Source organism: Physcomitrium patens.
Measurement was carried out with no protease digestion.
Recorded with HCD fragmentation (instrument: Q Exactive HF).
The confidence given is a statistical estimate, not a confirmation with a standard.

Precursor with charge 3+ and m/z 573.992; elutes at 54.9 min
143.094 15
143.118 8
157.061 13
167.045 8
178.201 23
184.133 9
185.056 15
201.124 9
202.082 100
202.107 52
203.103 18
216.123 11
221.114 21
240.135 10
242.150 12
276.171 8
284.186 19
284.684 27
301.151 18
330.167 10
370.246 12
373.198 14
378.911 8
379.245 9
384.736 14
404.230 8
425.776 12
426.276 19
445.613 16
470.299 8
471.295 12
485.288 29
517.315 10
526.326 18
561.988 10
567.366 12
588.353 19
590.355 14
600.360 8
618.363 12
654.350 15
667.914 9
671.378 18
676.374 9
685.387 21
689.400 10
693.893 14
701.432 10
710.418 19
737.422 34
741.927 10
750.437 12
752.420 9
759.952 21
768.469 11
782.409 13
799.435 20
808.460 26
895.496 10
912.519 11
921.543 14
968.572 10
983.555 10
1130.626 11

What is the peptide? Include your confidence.
  SNVEKIQLAFKQITT	99%

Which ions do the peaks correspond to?
- 202.08: b(2)
- 737.42: y(6)
- 808.46: y(7)
- 221.11: y(2)
- 685.39: b(12)-NH3++
- 759.95: y(13)++
- 799.44: b(7)
- 710.42: y(12)++
- 426.28: IQLA internal
- 301.15: b(3)
- 203.10: y(2)-H2O
- 671.38: b(6)
- 654.35: b(6)-NH3
- 185.06: b(2)-NH3
- 693.89: b(12)++
- 590.36: y(5)
- 921.54: y(8)
- 782.41: b(7)-NH3
- 471.30: KQIT internal
- 242.15: IQ internal
- 370.25: KIQ internal
- 750.44: b(13)++
- 912.52: b(8)
- 1130.63: b(10)
- 895.50: b(8)-NH3
- 983.56: b(9)
- 517.32: FKQI internal
- 741.93: b(13)-NH3++
- 404.23: FKQ internal
- 276.17: FK internal
- 470.30: VEKI internal

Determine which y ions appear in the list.
y2, y5, y6, y7, y8, y12 and y13.

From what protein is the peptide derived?
Uncharacterized protein (LOC112291799, A0A2K1JIX3), residues 26 to 40.